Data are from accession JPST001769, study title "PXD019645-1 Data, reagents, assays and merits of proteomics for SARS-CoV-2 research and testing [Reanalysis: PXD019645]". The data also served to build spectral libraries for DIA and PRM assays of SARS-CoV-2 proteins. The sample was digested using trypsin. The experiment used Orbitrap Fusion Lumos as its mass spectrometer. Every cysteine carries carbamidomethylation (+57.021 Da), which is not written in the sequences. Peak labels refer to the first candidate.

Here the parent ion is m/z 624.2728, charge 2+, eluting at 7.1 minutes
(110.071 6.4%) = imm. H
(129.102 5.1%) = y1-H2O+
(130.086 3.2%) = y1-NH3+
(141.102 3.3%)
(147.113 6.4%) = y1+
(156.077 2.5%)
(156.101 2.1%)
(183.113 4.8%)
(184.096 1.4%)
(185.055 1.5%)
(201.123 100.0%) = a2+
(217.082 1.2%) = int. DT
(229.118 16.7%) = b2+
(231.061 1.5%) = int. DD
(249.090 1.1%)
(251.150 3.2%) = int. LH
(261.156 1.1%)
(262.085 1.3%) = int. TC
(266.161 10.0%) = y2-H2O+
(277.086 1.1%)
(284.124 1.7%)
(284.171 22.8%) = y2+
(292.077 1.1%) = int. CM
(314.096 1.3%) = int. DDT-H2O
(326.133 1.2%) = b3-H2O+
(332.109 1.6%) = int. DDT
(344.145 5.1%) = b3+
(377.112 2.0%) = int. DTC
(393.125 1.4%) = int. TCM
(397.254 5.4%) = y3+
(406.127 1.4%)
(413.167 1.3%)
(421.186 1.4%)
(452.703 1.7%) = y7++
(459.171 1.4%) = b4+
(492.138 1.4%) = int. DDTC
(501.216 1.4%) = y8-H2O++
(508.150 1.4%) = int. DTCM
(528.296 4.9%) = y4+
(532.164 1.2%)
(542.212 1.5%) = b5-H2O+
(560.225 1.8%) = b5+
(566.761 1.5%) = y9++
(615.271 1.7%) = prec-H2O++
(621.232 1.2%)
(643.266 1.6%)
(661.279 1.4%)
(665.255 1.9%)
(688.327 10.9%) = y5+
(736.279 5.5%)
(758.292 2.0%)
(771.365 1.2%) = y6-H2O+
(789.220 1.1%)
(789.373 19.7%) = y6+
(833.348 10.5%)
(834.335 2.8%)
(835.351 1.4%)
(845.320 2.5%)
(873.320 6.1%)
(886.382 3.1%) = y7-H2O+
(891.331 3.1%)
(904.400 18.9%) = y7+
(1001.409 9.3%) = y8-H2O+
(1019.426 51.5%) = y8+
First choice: DLDDTCMLHK
Confidence: 0.99
Next best: none found
Formula: C50H82N14O19S2
Error: -0.9 ppm
Bonds covered: 9 of 9
Stretches of unproven order: none